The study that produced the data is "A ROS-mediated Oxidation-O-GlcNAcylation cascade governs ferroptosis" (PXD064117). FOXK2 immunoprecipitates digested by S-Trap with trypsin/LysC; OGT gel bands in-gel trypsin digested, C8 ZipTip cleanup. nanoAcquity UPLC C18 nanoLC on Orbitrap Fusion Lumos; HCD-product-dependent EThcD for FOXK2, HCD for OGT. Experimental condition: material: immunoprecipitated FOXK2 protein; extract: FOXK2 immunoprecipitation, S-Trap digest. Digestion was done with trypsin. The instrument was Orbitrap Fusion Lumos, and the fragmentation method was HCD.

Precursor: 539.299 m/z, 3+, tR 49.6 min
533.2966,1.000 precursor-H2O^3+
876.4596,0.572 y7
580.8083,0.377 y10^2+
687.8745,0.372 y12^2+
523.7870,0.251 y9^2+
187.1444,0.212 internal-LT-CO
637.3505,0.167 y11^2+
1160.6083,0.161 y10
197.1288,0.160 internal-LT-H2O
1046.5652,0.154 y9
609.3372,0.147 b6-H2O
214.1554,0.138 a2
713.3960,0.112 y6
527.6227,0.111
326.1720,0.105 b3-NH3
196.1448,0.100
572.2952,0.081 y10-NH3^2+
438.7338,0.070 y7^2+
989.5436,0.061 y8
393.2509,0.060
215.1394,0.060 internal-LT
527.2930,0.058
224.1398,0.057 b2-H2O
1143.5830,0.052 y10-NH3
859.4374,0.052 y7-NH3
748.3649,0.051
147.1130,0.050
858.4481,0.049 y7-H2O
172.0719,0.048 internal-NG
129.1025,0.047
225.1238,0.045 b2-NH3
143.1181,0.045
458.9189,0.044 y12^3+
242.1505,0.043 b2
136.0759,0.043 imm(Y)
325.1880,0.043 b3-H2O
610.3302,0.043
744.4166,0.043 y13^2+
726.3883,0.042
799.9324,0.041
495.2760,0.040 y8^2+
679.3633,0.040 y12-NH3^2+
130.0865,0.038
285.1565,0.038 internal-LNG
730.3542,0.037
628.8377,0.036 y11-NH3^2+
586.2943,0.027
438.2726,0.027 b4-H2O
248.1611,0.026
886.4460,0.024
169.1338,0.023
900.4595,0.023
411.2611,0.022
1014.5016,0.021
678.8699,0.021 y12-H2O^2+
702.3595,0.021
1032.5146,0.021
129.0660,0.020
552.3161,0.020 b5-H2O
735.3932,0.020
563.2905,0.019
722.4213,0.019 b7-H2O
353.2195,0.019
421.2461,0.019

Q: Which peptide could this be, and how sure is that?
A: QLTLNGIYTHITKN, 0.99